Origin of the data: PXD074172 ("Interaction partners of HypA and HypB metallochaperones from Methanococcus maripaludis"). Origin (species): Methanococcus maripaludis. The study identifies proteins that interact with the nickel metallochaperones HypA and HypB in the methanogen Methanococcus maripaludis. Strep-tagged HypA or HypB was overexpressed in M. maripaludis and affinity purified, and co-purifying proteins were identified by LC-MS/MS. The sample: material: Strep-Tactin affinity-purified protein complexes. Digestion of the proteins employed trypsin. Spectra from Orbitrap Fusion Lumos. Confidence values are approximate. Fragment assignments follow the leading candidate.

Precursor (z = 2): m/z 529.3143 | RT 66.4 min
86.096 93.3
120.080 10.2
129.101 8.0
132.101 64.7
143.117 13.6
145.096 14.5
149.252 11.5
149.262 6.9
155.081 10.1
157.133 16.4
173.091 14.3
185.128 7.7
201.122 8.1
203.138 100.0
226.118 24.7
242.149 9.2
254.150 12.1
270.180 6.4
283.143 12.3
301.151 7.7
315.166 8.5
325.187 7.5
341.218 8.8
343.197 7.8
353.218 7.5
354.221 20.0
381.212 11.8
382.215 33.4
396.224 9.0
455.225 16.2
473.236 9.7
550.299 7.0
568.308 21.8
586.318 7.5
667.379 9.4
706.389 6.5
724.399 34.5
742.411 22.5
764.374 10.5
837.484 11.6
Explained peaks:
- y(1) +L, 132.101
- y(2) +A, 203.138
- b(2) +AT, 173.091
- b(4) +AA, 315.166
- b(6) +GT, 473.236
- b(7) +I, 586.318
- b(9) +VG, 742.411
- y(2)-H2O, 185.128
- b(2)-H2O, 155.081
- b(3)-H2O, 226.118
- b(6)-H2O, 455.225
- b(7)-H2O, 568.308
- b(8)-H2O, 667.379
- b(9)-H2O, 724.399
- b(10)-H2O, 837.484
- a(2), 145.096
- int GIA, 242.149
- int IVG, 270.180
- int TAAG, 301.151
- int VGIA, 341.218
- int AGTI, 343.197
- immonium L/I, 86.096
Peptide candidates: {"ATAAGTIVGIAL": "near certain, 99%"}
PTMs: none; Formula: C47H84N12O15; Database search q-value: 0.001; Source protein: S-layer protein (slp, Q6M088); Location: 404-415; Taxon: Methanococcus maripaludis; Peptide ends: one end was not made by the enzyme; Stretches of unproven order: A1-T2, G5-T6, V8-G9